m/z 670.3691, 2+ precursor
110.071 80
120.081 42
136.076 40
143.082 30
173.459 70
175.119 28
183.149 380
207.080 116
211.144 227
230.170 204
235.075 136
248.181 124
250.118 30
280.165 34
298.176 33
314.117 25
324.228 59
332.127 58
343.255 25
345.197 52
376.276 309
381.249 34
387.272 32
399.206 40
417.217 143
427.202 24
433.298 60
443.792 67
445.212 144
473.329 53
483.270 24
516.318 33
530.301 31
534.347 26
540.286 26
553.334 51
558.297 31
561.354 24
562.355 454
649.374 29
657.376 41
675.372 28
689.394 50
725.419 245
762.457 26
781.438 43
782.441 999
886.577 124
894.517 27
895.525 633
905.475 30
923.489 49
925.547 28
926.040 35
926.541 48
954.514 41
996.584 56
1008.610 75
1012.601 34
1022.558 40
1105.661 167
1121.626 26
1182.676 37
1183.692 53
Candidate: M[+15.9949]SPILGYWK[+229.1629] (confidence 99%)
Mods: oxidation on M1 and a TMT 6/10/11-plex tag on K9
Calculated monoisotopic mass: 1338.7209 Da
Mass error: +2.1 ppm
Bond coverage: 7 of 8
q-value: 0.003
Species: Schistosoma japonicum
Observed mass: 1338.724 Da
Order taken from the database: M1-S2
Marked peaks: 136.076 -> imm(Y), 183.149 -> int PI-CO, 207.080 -> a2, 211.144 -> int PI, 230.170 -> tag ion, 235.075 -> b2, 280.165 -> int SPI-H2O, 298.176 -> int SPI, 314.117 -> b3-H2O, 324.228 -> int PIL, 332.127 -> b3, 376.276 -> y1, 381.249 -> int PILG, 417.217 -> a4, 427.202 -> b4-H2O, 445.212 -> b4, 530.301 -> a5, 540.286 -> b5-H2O, 553.334 -> y7²⁺, 558.297 -> b5, 562.355 -> y2, 725.419 -> y3, 782.441 -> y4, 895.525 -> y5, 1008.610 -> y6, 1105.661 -> y7

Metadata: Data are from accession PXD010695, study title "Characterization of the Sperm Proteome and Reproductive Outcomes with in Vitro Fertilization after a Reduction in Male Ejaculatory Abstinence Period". This sample is of Homo sapiens origin. Sample conditions: material: sperm from semen; clinical group: normal. The enzyme used for digestion was trypsin. Instrument: Orbitrap Fusion; fragmentation: HCD.